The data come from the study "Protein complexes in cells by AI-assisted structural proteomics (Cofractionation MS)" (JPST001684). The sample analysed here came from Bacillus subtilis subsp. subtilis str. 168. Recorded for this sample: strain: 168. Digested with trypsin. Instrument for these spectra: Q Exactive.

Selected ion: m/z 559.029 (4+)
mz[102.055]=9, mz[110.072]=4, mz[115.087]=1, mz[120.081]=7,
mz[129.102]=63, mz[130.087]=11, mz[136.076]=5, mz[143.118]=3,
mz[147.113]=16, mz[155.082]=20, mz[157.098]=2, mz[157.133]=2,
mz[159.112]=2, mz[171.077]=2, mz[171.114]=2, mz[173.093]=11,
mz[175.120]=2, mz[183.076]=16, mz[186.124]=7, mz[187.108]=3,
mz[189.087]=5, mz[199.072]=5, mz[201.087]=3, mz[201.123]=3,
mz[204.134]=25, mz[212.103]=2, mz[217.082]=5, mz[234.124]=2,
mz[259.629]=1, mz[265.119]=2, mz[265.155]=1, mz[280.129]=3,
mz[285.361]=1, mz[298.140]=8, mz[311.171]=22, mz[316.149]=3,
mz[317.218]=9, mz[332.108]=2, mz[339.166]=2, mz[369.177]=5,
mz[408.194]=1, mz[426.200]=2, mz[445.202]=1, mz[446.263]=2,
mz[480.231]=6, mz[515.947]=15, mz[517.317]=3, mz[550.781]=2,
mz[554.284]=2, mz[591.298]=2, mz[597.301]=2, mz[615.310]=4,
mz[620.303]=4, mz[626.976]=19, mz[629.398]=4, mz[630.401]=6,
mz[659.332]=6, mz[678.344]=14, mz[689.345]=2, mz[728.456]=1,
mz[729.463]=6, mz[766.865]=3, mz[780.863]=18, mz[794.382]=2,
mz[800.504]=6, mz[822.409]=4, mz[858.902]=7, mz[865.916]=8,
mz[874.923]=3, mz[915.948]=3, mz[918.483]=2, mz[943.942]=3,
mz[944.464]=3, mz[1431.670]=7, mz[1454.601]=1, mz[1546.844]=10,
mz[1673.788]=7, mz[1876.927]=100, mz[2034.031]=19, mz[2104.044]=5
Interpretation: EAGVSEDTRVRDLTEEELGK
Confidence: very strong, 99%
Alternative assignments: nothing close
Mods: none | Theoretical neutral mass: 2232.0870 Da | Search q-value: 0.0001 | Protein's organism: Bacillus subtilis | Precursor neutral mass: 2232.087 Da
Labelled peaks: 1876.927: y16, 129.102: y1-H2O, 204.134: y2, 183.076: b2-H2O, 147.113: y1, 515.947: y13+++, 678.344: y18+++, 130.087: y1-NH3, 173.093: a2, 317.218: y3, 102.055: a1, 298.140: internal VSE-H2O, 186.124: y2-H2O, 659.332: y17+++, 189.087: internal SE-CO, 2104.044: y19, 199.072: internal SE-H2O, 217.082: internal SE, 822.409: y14-NH3++, 143.118: internal LG-CO, 201.087: b2, 187.108: y2-NH3, 316.149: internal VSE, 157.098: internal GV, 339.166: b4-H2O, 426.200: b5-H2O, 597.301: y15+++, 554.284: y14+++, 171.114: internal LG, 159.112: y3++, 918.483: y8, 332.108: internal SED, 446.263: y4